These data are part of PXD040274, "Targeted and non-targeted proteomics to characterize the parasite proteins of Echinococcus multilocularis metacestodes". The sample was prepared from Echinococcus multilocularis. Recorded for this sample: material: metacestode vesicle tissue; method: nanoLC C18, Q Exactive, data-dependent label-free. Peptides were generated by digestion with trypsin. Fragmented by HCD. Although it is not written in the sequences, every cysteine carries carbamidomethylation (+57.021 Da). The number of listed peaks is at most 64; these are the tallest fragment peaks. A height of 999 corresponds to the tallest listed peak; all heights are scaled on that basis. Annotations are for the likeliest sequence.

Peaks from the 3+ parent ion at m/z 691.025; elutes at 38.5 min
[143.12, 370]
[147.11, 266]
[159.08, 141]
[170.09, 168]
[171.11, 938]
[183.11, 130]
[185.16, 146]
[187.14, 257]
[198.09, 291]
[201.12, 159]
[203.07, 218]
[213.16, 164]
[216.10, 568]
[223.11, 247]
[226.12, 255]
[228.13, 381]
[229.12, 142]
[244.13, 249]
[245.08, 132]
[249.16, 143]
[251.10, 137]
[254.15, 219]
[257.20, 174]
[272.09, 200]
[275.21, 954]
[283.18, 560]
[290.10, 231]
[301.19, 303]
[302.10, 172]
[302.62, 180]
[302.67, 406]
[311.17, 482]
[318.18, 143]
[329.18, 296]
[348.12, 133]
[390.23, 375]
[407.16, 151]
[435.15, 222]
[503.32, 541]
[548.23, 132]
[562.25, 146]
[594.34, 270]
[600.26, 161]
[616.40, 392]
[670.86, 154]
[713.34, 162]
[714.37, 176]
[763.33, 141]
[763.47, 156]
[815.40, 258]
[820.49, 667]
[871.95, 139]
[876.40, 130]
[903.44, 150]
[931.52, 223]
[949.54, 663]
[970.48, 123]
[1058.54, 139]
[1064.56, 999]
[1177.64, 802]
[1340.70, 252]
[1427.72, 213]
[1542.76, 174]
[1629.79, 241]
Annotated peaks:
147.11	y1
275.21	y2
390.23	y3
503.32	y4
616.40	y5
763.47	y6
820.49	y7
949.54	y8
1064.56	y9
1177.64	y10
1340.70	y11
670.86	y11^2
1427.72	y12
714.37	y12^2
1542.76	y13
1629.79	y14
815.40	y14^2
871.95	y15^2
171.11	b2
228.13	b3
329.18	b4
257.20	y2-18
931.52	y8-18
970.48	y18-18^2
311.17	b4-18
713.34	b8-18
876.40	b9-18
143.12	a2
301.19	a4
159.08	internal-GT
183.11	internal-LS-18
198.09	internal-GGT-18
201.12	internal-LS
203.07	internal-SD
216.10	internal-GGT
223.11	internal-SY-28
229.12	internal-LD
244.13	internal-DK
245.08	internal-DE
251.10	internal-SY
272.09	internal-SDS-18
290.10	internal-SDS
302.10	internal-DEG
318.18	internal-GFL
Match: LGGTLSDSYLDEGFLLDKK, probability 0.99
Modified residues: none
Chemical formula: C93H147N21O32
Theoretical neutral mass: 2070.0521 Da
Matched intensity: 77%
Protein: T-complex protein 1 subunit beta (EmuJ_000702700, A0A068Y3Z8)
Position in protein: 286-304
Order taken from the database: L1-G2